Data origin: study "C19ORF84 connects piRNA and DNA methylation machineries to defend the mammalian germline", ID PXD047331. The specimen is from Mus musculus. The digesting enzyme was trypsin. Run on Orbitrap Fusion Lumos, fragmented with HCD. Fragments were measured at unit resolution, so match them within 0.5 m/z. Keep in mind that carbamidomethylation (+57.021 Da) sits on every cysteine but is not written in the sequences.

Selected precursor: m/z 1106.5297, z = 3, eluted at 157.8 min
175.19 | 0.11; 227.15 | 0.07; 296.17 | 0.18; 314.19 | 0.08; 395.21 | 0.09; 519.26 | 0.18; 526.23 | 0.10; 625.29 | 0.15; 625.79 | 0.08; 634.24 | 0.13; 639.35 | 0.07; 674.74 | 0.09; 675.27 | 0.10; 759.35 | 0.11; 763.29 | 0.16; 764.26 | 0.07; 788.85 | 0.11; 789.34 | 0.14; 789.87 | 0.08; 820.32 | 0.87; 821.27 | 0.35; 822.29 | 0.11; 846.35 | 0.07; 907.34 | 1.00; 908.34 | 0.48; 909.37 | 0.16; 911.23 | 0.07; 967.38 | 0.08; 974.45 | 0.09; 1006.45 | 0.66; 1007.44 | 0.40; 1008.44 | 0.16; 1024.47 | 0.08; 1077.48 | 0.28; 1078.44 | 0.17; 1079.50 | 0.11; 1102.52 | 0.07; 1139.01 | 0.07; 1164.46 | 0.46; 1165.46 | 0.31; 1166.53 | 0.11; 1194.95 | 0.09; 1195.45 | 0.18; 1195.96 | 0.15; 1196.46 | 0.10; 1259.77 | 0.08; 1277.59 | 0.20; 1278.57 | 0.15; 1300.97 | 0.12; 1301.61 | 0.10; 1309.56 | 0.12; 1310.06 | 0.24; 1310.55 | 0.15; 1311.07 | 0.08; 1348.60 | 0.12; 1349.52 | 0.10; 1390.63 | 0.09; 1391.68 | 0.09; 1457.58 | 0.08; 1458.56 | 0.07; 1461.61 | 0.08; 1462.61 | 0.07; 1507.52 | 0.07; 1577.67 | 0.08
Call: W[+3.9949]DGASSRPESSSSSTFQPRPAQFRPYTQR
Conf.: 35%
Neutral mass: 3316.567 Da
Explained peaks:
175.19 | 0.11 <y1>; 227.15 | 0.07 <n/a>; 296.17 | 0.18 <n/a>; 314.19 | 0.08 <n/a>; 395.21 | 0.09 <n/a>; 519.26 | 0.18 <n/a>; 526.23 | 0.10 <n/a>; 625.29 | 0.15 <n/a>; 625.79 | 0.08 <n/a>; 634.24 | 0.13 <n/a>; 639.35 | 0.07 <n/a>; 674.74 | 0.09 <n/a>; 675.27 | 0.10 <n/a>; 759.35 | 0.11 <n/a>; 763.29 | 0.16 <n/a>; 764.26 | 0.07 <n/a>; 788.85 | 0.11 <n/a>; 789.34 | 0.14 <n/a>; 789.87 | 0.08 <n/a>; 820.32 | 0.87 <y6>; 821.27 | 0.35 <y6 iso1>; 822.29 | 0.11 <n/a>; 846.35 | 0.07 <n/a>; 907.34 | 1.00 <n/a>; 908.34 | 0.48 <n/a>; 909.37 | 0.16 <n/a>; 911.23 | 0.07 <n/a>; 967.38 | 0.08 <y7>; 974.45 | 0.09 <n/a>; 1006.45 | 0.66 <n/a>; 1007.44 | 0.40 <n/a>; 1008.44 | 0.16 <n/a>; 1024.47 | 0.08 <n/a>; 1077.48 | 0.28 <n/a>; 1078.44 | 0.17 <n/a>; 1079.50 | 0.11 <n/a>; 1102.52 | 0.07 <n/a>; 1139.01 | 0.07 <n/a>; 1164.46 | 0.46 <b11 or y20(2+)>; 1165.46 | 0.31 <n/a>; 1166.53 | 0.11 <n/a>; 1194.95 | 0.09 <n/a>; 1195.45 | 0.18 <n/a>; 1195.96 | 0.15 <n/a>; 1196.46 | 0.10 <n/a>; 1259.77 | 0.08 <n/a>; 1277.59 | 0.20 <y22(2+)>; 1278.57 | 0.15 <n/a>; 1300.97 | 0.12 <n/a>; 1301.61 | 0.10 <n/a>; 1309.56 | 0.12 <n/a>; 1310.06 | 0.24 <n/a>; 1310.55 | 0.15 <a13>; 1311.07 | 0.08 <n/a>; 1348.60 | 0.12 <n/a>; 1349.52 | 0.10 <n/a>; 1390.63 | 0.09 <n/a>; 1391.68 | 0.09 <n/a>; 1457.58 | 0.08 <b26(2+)>; 1458.56 | 0.07 <n/a>; 1461.61 | 0.08 <n/a>; 1462.61 | 0.07 <n/a>; 1507.52 | 0.07 <n/a>; 1577.67 | 0.08 <n/a>